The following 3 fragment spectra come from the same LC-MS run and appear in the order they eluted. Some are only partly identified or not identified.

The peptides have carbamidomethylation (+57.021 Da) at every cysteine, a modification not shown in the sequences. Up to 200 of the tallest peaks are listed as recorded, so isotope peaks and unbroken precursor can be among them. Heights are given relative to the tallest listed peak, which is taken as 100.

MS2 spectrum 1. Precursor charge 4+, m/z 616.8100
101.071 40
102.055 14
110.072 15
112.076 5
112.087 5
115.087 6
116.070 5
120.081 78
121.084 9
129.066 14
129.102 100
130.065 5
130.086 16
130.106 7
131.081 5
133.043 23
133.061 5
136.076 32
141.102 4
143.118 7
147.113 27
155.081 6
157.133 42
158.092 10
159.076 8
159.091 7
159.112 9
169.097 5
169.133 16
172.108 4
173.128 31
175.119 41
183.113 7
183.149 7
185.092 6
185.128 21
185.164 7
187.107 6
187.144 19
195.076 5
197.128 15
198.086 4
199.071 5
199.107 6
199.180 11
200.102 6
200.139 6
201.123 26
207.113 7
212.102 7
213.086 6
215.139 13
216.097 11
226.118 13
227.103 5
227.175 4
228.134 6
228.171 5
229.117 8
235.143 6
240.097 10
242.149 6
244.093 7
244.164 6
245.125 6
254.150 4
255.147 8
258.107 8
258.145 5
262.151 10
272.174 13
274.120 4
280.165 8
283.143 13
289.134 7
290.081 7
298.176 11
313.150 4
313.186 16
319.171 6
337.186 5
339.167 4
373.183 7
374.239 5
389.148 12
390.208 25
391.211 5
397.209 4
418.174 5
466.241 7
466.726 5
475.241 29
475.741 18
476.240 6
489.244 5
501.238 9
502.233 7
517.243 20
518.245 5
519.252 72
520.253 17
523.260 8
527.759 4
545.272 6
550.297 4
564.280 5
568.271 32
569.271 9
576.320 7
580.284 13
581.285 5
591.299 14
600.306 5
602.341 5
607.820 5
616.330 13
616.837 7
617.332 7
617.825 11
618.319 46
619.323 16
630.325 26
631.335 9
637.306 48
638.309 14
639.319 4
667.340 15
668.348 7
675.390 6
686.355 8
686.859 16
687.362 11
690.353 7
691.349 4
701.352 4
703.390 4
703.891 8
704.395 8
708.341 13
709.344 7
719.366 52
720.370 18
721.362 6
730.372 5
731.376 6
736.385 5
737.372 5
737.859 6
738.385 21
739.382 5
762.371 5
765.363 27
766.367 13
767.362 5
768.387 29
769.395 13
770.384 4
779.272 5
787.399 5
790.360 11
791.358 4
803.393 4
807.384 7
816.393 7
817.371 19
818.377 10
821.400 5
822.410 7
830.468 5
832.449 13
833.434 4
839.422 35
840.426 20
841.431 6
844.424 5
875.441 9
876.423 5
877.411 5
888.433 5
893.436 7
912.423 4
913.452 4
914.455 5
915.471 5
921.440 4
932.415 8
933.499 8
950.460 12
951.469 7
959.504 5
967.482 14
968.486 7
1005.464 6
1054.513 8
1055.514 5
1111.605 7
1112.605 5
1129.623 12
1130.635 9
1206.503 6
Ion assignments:
| m/z | ion |
|---|---|
| 175.119 | y1+ +R |
| 262.151 | y2+ +S |
| 390.208 | y3+ +Q |
| 519.252 | y4+ +E |
| 719.366 | y6+ +TV |
| 832.449 | y7+ +L |
| 933.499 | y8+ +T |
| 1129.623 | y10+ +PV |
| 289.134 | b2+ +KC |
| 418.174 | b3+ +E |
| 517.243 | b4+ +V |
| 630.325 | b5+ +L |
| 790.360 | b6+ +C |
| 158.092 | y1-NH3+ |
| 245.125 | y2-NH3+ |
| 373.183 | y3-NH3+ |
| 501.238 | y4-H2O+ |
| 502.233 | y4-NH3+ |
| 600.306 | y5-H2O+ |
| 701.352 | y6-H2O+ |
| 1111.605 | y10-H2O+ |
| 280.165 | internal-PVT-H2O |
| 298.176 | internal-PVT |
| 389.148 | internal-CEV |
| 101.071 | immonium Q |
| 102.055 | immonium E |
| 112.087 | immonium R-NH3 |
| 133.043 | immonium C(cam) |
| 391.211 | y3+ 13C |
| 518.245 | b4+ 13C |
| 520.253 | y4+ 13C |
| 720.370 | y6+ 13C |
| 791.358 | b6+ 13C |
| 1112.605 | y10-H2O+ 13C |
| 1130.635 | y10+ 13C |
Potential peptides:
- KCEVLCSQSN[Deamidated]KPVTLTVEQSR (more likely than not)
- KCEVLCSQ[Deamidated]SNKPVTLTVEQSR (less likely)
- KCEVLCSQSNKPVTLTVEQSR selected as M+1 (less likely)
Taxon: Homo sapiens

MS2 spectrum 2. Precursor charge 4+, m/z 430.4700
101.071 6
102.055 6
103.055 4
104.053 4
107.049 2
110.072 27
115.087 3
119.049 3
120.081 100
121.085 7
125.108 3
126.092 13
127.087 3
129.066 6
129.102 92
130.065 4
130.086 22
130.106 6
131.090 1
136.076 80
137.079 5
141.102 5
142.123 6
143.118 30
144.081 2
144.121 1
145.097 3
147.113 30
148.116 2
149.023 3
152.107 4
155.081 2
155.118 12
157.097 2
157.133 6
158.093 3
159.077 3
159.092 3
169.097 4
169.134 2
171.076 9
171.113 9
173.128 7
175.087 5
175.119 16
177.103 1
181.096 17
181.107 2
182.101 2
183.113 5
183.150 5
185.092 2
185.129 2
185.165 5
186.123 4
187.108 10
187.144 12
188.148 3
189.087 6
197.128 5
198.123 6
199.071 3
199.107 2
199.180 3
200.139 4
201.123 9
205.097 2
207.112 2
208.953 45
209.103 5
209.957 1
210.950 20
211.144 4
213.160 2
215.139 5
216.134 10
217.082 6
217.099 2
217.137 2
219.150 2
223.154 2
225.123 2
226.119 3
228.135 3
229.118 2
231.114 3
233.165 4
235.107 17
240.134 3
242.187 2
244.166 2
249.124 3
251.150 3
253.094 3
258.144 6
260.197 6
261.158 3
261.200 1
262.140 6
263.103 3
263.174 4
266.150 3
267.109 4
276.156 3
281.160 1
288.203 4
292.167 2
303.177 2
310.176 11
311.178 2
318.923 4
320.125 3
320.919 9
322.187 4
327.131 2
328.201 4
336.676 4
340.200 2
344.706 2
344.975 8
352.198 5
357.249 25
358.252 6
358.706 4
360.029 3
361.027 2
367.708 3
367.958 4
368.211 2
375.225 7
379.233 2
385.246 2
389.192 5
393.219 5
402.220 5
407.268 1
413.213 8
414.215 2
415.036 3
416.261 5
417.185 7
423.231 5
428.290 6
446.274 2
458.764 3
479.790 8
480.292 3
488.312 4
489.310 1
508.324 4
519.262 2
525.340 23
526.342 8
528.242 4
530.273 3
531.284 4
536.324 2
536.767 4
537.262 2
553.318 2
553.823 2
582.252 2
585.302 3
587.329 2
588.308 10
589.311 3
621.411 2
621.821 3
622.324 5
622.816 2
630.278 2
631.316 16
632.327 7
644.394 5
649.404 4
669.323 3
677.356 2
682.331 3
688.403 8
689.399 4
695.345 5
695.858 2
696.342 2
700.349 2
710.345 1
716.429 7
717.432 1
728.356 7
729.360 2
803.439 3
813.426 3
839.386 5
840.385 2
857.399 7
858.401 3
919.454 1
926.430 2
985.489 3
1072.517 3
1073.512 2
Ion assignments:
| m/z | ion |
|---|---|
| 147.113 | y1+ +K |
| 276.156 | y2+ +E |
| 413.213 | y3+ +H |
| 207.112 | y3++ |
| 528.242 | y4+ +D |
| 728.356 | y6+ +SI |
| 857.399 | y7+ +E |
| 985.489 | y8+ +K |
| 1072.517 | y9+ +S |
| 536.767 | y9++ |
| 621.821 | y11++ +GL |
| 215.139 | b2+ +LT |
| 129.102 | y1-H2O+ |
| 130.086 | y1-NH3+ |
| 258.144 | y2-H2O+ |
| 710.345 | y6-H2O+ |
| 839.386 | y7-H2O+ |
| 197.128 | b2-H2O+ |
| 187.144 | a2+ |
| 320.125 | internal-DFG |
| 102.055 | immonium E |
| 110.072 | immonium H |
| 120.081 | immonium F |
| 121.085 | immonium F 13C |
| 130.106 | y1-H2O+ 13C |
| 131.090 | y1-NH3+ 13C |
| 148.116 | y1+ 13C |
| 188.148 | a2+ 13C |
| 414.215 | y3+ 13C |
| 622.324 | y11++ 13C |
| 729.360 | y6+ 13C |
| 840.385 | y7-H2O+ 13C |
| 858.401 | y7+ 13C |
| 1073.512 | y9+ 13C |
Potential peptides:
- LTDFGLSKESIDHEK (almost certain)
Formula: C75H119N19O27
Error: -0.8 ppm
Matched intensity: 30%
Cleavages seen: 10 of 14
Taxon: Homo sapiens

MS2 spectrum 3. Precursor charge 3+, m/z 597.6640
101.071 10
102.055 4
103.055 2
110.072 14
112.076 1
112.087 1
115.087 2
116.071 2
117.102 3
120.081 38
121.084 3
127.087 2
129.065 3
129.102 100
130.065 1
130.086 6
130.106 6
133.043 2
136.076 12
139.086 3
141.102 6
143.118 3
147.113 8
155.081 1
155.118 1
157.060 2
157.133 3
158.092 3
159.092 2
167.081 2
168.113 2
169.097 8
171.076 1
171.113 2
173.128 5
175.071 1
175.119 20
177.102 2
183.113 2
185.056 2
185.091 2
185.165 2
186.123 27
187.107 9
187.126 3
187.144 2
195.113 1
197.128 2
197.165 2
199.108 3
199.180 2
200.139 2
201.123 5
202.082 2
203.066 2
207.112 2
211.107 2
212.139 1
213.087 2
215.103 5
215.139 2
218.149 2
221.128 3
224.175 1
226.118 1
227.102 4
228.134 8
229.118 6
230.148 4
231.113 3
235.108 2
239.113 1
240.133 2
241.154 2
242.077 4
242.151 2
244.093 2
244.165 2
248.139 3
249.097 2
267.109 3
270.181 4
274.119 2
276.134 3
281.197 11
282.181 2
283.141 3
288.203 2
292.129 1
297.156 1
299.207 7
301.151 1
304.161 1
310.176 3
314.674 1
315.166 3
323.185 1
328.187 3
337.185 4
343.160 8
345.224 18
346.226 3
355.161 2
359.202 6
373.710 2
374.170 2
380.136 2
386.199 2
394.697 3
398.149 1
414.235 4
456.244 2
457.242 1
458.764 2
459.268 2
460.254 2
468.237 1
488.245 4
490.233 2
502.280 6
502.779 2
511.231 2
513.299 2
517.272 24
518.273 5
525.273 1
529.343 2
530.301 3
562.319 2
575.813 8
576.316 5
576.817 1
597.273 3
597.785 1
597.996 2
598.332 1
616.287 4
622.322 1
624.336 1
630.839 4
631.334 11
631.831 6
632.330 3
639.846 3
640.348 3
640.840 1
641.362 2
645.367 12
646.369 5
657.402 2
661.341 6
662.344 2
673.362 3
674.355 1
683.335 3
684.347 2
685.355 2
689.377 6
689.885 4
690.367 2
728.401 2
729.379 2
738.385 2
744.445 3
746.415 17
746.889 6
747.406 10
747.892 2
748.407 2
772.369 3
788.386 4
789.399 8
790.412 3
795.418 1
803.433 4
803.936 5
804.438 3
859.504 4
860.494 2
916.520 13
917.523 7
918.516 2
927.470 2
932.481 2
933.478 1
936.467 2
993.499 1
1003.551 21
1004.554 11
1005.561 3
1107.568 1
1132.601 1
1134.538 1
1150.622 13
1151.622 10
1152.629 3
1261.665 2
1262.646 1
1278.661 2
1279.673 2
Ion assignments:
| m/z | ion |
|---|---|
| 175.119 | y1+ +R |
| 345.224 | y3+ +AV |
| 460.254 | y4+ +D |
| 517.272 | y5+ +G |
| 645.367 | y6+ +K |
| 323.185 | y6++ |
| 746.415 | y7+ +T |
| 373.710 | y7++ |
| 859.504 | y8+ +L |
| 916.520 | y9+ +G |
| 458.764 | y9++ |
| 1003.551 | y10+ +S |
| 502.280 | y10++ |
| 1150.622 | y11+ +F |
| 575.813 | y11++ |
| 639.846 | y12++ +Q |
| 689.377 | y13++ +V |
| 746.889 | y14++ +D |
| 803.433 | y15++ +L |
| 186.123 | b2+ +GK |
| 299.207 | b3+ +L |
| 414.235 | b4+ +D |
| 513.299 | b5+ +V |
| 641.362 | b6+ +Q |
| 932.481 | b9+ +FSG |
| 158.092 | y1-NH3+ |
| 314.674 | y6-NH3++ |
| 728.401 | y7-H2O+ |
| 1132.601 | y11-H2O+ |
| 630.839 | y12-H2O++ |
| 631.334 | y12-NH3++ |
| 168.113 | b2-H2O+ |
| 169.097 | b2-NH3+ |
| 281.197 | b3-H2O+ |
| 282.181 | b3-NH3+ |
| 141.102 | b3-H2O++ |
| 199.108 | b4-NH3++ |
| 624.336 | b6-NH3+ |
| 143.118 | internal-GL-CO |
| 171.113 | internal-GL |
| 187.107 | internal-DV-CO |
| 187.144 | internal-LT-CO |
| 197.128 | internal-LT-H2O |
| 200.139 | internal-VQ-CO |
| 201.123 | internal-LD-CO |
| 207.112 | internal-FS-CO |
| 212.139 | internal-TK-H2O |
| 215.103 | internal-DV |
| 215.139 | internal-LT |
| 228.134 | internal-VQ |
| 229.118 | internal-LD |
| 230.148 | internal-TK |
| 235.108 | internal-FS |
| 244.093 | internal-GDA |
| 248.139 | internal-QF-CO |
| 274.119 | internal-FSG-H2O |
| 276.134 | internal-QF |
| 292.129 | internal-FSG |
| 301.151 | internal-KGD |
| 328.187 | internal-LDV |
| 343.160 | internal-DVQ |
| 456.244 | internal-LDVQ |
| 101.071 | immonium Q |
| 112.087 | immonium R-NH3 |
| 120.081 | immonium F |
| 121.084 | immonium F 13C |
| 187.126 | b2+ 13C |
| 346.226 | y3+ 13C |
| 459.268 | y9++ 13C |
| 502.779 | y10++ 13C |
| 518.273 | y5+ 13C |
| 576.316 | y11++ 13C |
| 576.817 | y11++ 13C2 |
| 631.831 | y12-NH3++ 13C |
| 632.330 | y12-NH3++ 13C2 |
| 640.348 | y12++ 13C |
| 646.369 | y6+ 13C |
| 689.885 | y13++ 13C |
| 803.936 | y15++ 13C |
| 804.438 | y15++ 13C2 |
| 917.523 | y9+ 13C |
| 933.478 | b9+ 13C |
| 1004.554 | y10+ 13C |
| 1005.561 | y10+ 13C2 |
| 1151.622 | y11+ 13C |
| 1152.629 | y11+ 13C2 |
Potential peptides:
- GKLDVQFSGLTKGDAVR (almost certain)
Formula: C78H131N23O25
Error: +0.8 ppm
Matched intensity: 56%
Cleavages seen: 14 of 16
Taxon: Homo sapiens

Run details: Sample origin: Homo sapiens. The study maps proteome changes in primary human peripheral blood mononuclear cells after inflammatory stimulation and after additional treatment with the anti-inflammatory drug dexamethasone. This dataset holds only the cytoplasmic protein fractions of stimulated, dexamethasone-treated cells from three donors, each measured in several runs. Conditions of this sample: material: peripheral blood mononuclear cells; treatment: inflammatory stimulation plus dexamethasone; extract: cytoplasmic proteins. The proteins underwent trypsin digestion. Fragmentation = HCD.